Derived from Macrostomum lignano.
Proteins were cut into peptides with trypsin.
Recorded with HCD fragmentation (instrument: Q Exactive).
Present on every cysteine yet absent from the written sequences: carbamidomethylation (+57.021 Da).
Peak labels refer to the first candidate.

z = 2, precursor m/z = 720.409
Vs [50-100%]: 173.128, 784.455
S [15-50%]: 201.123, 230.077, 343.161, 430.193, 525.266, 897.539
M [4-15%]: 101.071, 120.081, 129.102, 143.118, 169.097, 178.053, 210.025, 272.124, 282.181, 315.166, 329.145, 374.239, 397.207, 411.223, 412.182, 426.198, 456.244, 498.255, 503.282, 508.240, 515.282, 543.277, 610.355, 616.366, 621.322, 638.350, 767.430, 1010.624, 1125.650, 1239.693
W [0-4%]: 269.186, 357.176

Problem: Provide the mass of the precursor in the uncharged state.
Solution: M = (m/z − 1.00728) × 2 = 1438.803 Da.

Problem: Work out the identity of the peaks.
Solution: 374.239 y3 +NLK | 503.282 y4 +E | 616.366 y5 +I | 784.455 y7 +PA | 897.539 y8 +I | 1010.624 y9 +L | 1125.650 y10 +D | 1239.693 y11 +N | 201.123 b2 +TV | 315.166 b3 +N | 430.193 b4 +D | 543.277 b5 +L | 129.102 y1-H2O | 767.430 y7-NH3 | 412.182 b4-H2O | 525.266 b5-H2O | 638.350 b6-H2O | 173.128 a2 | 515.282 a5 | 169.097 internal-PA | 230.077 internal-ND | 282.181 internal-IPA | 329.145 internal-VND | 343.161 internal-NDL | 357.176 internal-IEN | 411.223 internal-PAIE | 456.244 internal-NDLI

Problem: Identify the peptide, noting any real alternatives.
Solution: TVNDLIPAIENLK
Probability correct: 99%

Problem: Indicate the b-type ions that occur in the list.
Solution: b2, b3, b4 and b5.

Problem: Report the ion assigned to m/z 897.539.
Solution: That peak, m/z 897.539, is y8: the last 8 residues (IPAIENLK), charge 1+.

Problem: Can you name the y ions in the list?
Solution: y3, y4, y5, y7, y8, y9, y10 and y11.